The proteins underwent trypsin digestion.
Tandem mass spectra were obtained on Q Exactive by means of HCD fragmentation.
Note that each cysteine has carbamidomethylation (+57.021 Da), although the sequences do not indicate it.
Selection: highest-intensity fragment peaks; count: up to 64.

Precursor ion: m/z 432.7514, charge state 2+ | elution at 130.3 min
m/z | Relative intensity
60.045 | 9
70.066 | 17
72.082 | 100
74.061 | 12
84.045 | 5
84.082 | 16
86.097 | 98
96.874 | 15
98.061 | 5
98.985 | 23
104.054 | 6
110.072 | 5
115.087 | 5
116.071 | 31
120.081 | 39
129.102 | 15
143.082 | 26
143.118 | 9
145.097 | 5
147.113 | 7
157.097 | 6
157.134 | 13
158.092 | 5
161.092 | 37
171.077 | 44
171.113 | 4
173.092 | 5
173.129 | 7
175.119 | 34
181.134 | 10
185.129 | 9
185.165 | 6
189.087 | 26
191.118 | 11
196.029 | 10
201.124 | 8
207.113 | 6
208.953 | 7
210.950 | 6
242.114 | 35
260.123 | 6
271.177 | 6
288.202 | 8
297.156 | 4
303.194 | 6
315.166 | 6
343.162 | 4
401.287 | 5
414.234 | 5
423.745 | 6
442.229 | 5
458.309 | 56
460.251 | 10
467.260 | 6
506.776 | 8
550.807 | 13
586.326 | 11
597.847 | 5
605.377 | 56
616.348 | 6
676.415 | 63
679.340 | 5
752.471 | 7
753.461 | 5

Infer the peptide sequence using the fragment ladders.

The precursor, m/z 432.7514 with charge state 2+, has neutral mass 863.488 Da.

y ions, from the C-terminus, starting at water plus a proton (19.018):
y1 175.119: +156.101 = R
y2 288.202: +113.083 = L/I
y3 401.287: +113.085 = L/I
y4 458.309: +57.022 = G
y5 605.377: +147.068 = F
y6 676.415: +71.038 = A
Step from the final y ion to the whole peptide (MH+): 188.08 = maybe G + M, or S + T; order not shown

b ladder, read from the N-terminal end, beginning with a proton (1.007):
b2 189.087: +188.080 = maybe G + M, or S + T; order not shown
b3 260.123: +71.036 = A

So far the sequence reads {188.080}AFGLLR, with masses in place of the unread parts. Each L may be isoleucine.

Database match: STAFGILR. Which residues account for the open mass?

Gap 188.080 -> ST (188.080)
The whole peptide comes to 863.487 Da, against 863.488 measured.

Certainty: 0.99
Interpreted peaks:
m/z 175.119: y1 +R
m/z 288.202: y2 +L
m/z 401.287: y3 +I
m/z 458.309: y4 +G
m/z 605.377: y5 +F
m/z 303.194: y5(2+)
m/z 676.415: y6 +A
m/z 189.087: b2 +ST
m/z 260.123: b3 +A
m/z 158.092: y1-NH3
m/z 271.177: y2-NH3
m/z 171.077: b2-H2O
m/z 242.114: b3-H2O
m/z 60.045: a1
m/z 161.092: a2
m/z 423.745: precursor-H2O(2+)
m/z 143.118: GI-CO internal
m/z 145.097: TA-CO internal
m/z 171.113: GI internal
m/z 173.092: TA internal
m/z 74.061: imm T
m/z 86.097: imm L/I
m/z 120.081: imm F